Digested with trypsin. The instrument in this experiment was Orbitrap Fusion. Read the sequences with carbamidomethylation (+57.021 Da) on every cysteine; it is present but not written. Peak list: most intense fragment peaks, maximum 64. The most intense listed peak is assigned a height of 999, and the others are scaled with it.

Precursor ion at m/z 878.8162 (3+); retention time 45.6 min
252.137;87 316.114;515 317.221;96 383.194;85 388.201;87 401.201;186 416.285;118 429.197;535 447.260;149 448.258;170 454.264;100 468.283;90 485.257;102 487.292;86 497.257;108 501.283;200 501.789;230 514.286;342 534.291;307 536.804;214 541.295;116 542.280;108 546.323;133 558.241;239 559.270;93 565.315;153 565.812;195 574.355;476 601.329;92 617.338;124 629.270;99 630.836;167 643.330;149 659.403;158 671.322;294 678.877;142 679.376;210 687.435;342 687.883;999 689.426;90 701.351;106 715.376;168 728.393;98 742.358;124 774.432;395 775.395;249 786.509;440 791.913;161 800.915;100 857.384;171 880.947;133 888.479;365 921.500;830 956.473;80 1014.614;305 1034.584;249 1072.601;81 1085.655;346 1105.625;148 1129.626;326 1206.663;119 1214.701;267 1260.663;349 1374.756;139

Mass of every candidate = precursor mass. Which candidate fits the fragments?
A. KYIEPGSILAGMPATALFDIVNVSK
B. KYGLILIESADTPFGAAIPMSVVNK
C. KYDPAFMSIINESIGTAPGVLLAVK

Answer: A

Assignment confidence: 90%
Fragment matches: 447.260: y4; 546.323: y5; 659.403: y6; 774.432: y7; 921.500: y8; 1034.584: y9; 1105.625: y10; 1206.663: y11; 1374.756: y13; 687.883: y13++; 534.291: b4; 775.395: b7; 388.201: b7++; 888.479: b8; 501.283: b9++; 1072.601: b10; 536.804: b10++; 1129.626: b11; 565.315: b11++; 1260.663: b12; 630.836: b12++; 800.915: b16++; 678.877: y13-H2O++; 791.913: b16-H2O++; 454.264: int PATAL; 468.283: int PGSIL; 601.329: int PATALF; 501.789: b9++ isotope; 565.812: b11++ isotope; 679.376: y13-H2O++ isotope
Likely interfering peptide: GEEILEADIVLSAVGIK, 2+, precursor 878.49. Ions: 316.114: b3; 416.285: y4; 429.197: b4; 542.280: b5; 574.355: y6; 671.322: b6; 687.435: y7; 742.358: b7; 786.509: y8; 857.384: b8; 1014.614: y10; 1085.655: y11; 1214.701: y12